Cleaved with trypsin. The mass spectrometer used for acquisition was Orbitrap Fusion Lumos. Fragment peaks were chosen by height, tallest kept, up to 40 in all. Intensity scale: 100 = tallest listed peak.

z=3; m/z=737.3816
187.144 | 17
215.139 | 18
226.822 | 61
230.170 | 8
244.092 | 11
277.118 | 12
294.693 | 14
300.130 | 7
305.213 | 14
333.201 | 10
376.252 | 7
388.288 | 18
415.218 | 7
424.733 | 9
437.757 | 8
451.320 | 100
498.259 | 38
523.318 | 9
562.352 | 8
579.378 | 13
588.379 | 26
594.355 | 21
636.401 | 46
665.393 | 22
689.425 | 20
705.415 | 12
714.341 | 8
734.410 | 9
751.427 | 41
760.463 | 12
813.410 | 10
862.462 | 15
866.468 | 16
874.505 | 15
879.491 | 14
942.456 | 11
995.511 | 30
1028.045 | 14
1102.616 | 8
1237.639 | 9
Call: TLAEGQNVEFEIQDGQK(tmtpro)
ID confidence: 99%
Elemental formula: C89[13C]7H153N23[15N]2O34
Calculated mass: 2209.1187 Da
Bond coverage: 10 of 16
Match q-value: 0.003
Order not shown by the fragments: T1-L2, A3-E4, G5-N7, F10-I12
Fragment annotation:
187.144 | 17 a2
215.139 | 18 b2
226.822 | 61 n/a
230.170 | 8 n/a
244.092 | 11 internal-QD
277.118 | 12 internal-EF
294.693 | 14 n/a
300.130 | 7 internal-GQN
305.213 | 14 tag ion
333.201 | 10 n/a
376.252 | 7 n/a
388.288 | 18 n/a
415.218 | 7 b4
424.733 | 9 n/a
437.757 | 8 n/a
451.320 | 100 y1
498.259 | 38 n/a
523.318 | 9 n/a
562.352 | 8 y2-17
579.378 | 13 y2
588.379 | 26 n/a
594.355 | 21 n/a
636.401 | 46 y3
665.393 | 22 n/a
689.425 | 20 n/a
705.415 | 12 n/a
714.341 | 8 b7
734.410 | 9 n/a
751.427 | 41 y4
760.463 | 12 n/a
813.410 | 10 b8
862.462 | 15 y5-17
866.468 | 16 n/a
874.505 | 15 n/a
879.491 | 14 y5
942.456 | 11 b9
995.511 | 30 n/a
1028.045 | 14 n/a
1102.616 | 8 n/a
1237.639 | 9 n/a